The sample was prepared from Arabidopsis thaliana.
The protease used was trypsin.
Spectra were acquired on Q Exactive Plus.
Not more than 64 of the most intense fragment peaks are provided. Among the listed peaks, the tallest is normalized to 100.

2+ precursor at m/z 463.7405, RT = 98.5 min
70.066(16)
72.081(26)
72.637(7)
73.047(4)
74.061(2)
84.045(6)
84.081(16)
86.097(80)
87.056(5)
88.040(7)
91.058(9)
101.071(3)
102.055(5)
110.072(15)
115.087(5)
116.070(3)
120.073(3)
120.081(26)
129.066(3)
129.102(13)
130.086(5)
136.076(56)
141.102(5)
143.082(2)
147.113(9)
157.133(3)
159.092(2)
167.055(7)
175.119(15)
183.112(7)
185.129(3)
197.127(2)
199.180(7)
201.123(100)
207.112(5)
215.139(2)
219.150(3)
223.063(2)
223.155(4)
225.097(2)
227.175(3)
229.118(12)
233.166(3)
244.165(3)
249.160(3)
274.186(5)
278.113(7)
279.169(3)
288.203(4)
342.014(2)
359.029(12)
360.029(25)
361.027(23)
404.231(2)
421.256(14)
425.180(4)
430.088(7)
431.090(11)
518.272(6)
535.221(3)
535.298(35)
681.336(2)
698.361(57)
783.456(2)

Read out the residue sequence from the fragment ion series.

The precursor's neutral mass is 925.466 Da, given m/z 463.7405 and charge 2+.

Reading from the C-terminal end, the y series starts at water plus a proton (19.018):
y1 175.119: +156.101 = R
y2 274.186: +99.067 = V
y3 421.256: +147.070 = F
y4 535.298: +114.042 = N
y5 698.361: +163.063 = Y
Step from the last y ion to MH+: 228.11 = a mass that would fit D + L/I, or E + V, or M + P

These singly charged ions give only part of the sequence: <228.11>YNFVR.

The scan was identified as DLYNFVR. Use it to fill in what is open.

228.11 = DL (calculated 228.111)
Whole peptide: calculated 925.466 Da, measured 925.466.

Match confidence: very strong, 98%
Fragment annotation: y_1 (175.119); y_2 (274.186); y_3 (421.256); y_4 (535.298); y_5 (698.361); b_2 (229.118); y_3-NH3 (404.231); y_4-NH3 (518.272); y_5-NH3 (681.336); a_1 (88.040); a_2 (201.123); internal YN (278.113); internal YNF (425.180); V immonium (72.081); L/I immonium (86.097); N immonium (87.056); F immonium (120.081); Y immonium (136.076)